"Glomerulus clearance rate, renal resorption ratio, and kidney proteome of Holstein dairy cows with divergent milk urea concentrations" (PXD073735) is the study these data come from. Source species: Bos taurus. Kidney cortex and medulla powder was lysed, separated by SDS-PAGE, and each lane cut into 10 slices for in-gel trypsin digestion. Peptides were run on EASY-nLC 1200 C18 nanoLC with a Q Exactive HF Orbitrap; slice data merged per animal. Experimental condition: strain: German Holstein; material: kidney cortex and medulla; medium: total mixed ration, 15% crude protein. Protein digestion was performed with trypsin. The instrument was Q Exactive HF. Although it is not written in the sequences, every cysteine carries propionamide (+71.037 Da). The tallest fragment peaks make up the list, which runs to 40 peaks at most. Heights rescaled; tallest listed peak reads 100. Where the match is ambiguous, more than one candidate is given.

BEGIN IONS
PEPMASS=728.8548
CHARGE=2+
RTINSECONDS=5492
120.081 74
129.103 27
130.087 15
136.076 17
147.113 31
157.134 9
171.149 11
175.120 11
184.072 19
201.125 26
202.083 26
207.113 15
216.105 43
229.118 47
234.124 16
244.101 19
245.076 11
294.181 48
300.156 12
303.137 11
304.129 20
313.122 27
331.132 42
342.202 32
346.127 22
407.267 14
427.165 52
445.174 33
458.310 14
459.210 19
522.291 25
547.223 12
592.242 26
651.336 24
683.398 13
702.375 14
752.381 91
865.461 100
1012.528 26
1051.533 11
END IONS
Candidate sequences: no reliable match